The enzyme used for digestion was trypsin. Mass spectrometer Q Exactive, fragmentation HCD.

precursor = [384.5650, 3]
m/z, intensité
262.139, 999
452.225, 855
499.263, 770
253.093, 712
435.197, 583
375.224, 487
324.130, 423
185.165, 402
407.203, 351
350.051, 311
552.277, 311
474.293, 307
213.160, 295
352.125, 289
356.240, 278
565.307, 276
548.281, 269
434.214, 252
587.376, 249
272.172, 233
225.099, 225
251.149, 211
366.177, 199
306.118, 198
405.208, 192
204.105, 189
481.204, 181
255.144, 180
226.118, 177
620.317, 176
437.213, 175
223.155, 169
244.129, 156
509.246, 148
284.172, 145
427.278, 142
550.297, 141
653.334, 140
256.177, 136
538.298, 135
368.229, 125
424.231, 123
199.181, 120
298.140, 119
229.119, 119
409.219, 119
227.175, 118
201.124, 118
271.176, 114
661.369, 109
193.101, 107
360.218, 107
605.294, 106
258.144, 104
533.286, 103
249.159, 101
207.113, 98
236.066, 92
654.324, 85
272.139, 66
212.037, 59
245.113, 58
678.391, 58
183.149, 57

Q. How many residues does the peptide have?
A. The peptide is 10 residues long.

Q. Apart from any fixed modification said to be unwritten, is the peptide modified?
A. No, none to report.

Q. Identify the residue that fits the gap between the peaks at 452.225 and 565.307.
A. The spacing comes out at 113.082. That corresponds to leucine or isoleucine (L/I), residue mass 113.084.

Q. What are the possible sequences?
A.
- KADHILVLDK (99%)

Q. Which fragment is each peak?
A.
244.129	y2-H2O
245.113	y2-NH3
262.139	y2
298.140	b3-NH3
324.130	int(ADH)
366.177	int(DHI)
375.224	y3
424.231	a4
434.214	b4-H2O
435.197	b4-NH3
437.213	int(ADHI)
452.225	b4
474.293	y4
548.281	b5-NH3
565.307	b5
587.376	y5
661.369	b6-NH3
678.391	b6

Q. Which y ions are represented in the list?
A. y2, y3, y4 and y5.

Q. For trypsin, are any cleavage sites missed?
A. Yes; the enzyme missed 1, after K1.